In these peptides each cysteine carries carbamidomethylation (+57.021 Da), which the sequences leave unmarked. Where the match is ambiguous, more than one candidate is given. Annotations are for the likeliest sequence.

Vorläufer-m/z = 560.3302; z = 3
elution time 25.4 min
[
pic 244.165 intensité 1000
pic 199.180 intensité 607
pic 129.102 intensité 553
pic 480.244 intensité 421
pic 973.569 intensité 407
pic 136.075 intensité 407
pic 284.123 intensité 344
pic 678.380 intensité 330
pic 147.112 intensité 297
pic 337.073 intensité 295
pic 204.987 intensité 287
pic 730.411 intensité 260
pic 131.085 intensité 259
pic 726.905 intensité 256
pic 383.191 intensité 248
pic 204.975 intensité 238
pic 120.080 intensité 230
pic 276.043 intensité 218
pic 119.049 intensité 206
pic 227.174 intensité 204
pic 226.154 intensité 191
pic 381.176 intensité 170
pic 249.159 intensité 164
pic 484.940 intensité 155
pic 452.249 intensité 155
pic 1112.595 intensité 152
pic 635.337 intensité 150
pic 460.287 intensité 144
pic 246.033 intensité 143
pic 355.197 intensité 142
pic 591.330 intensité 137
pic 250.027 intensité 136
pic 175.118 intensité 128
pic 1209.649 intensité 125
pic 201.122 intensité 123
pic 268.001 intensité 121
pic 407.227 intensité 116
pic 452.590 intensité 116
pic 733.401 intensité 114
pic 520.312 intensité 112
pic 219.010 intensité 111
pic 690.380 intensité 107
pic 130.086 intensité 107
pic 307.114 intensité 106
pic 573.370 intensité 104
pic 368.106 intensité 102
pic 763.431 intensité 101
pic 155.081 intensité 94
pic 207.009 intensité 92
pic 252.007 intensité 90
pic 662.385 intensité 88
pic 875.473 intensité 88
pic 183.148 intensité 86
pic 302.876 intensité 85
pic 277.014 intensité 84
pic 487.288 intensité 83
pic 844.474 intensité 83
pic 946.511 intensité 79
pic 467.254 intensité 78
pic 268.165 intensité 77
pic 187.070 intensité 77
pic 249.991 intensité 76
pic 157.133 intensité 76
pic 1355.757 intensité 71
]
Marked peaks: 147.112 -> y1; 244.165 -> y2; 407.227 -> y3; 520.312 -> y4; 635.337 -> y5; 763.431 -> y6; 973.569 -> y8; 487.288 -> y8++; 1355.757 -> y12; 678.380 -> y12++; 452.590 -> y12+++; 726.905 -> y13++; 484.940 -> y13+++; 227.174 -> b2; 129.102 -> y1-H2O; 130.086 -> y1-NH3; 226.154 -> y2-H2O; 460.287 -> b5-H2O; 199.180 -> a2; 284.123 -> internal PGE; 381.176 -> internal PPGE; 383.191 -> internal PGEV; 480.244 -> internal PPGEV; 730.411 -> internal PLKDLY; 136.075 -> imm. Y
Call: ILPPGEVPLKDLYPK (0.99)
Calculated monoisotopic mass: 1677.9705 Da | Precursor mass error: -1.1 ppm | Explained intensity: 57% | Bond coverage: 9 of 14 | Species: Mus musculus | Neutral mass: 1677.969 Da

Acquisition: The specimen is from Mus musculus. Co-immunoprecipitation proteomics from mouse hearts to examine interaction partners of BCKDH complex component DBT and of MCCA in wild type versus mitolnc-deficient mice. Specific antibody pull-downs are compared with IgG control pull-downs, with three biological replicates per group, each analysed as several runs. Heart lysates in RIPA buffer immunoprecipitated with anti-DBT, anti-MCCA or IgG on protein G beads; tryptic peptides analysed label-free by nanoLC C18 on Q Exactive HF, positive ESI, data-dependent acquisition. Sample details: treatment: anti-DBT antibody pull-down. enzyme=trypsin. Fragmentation method: HCD.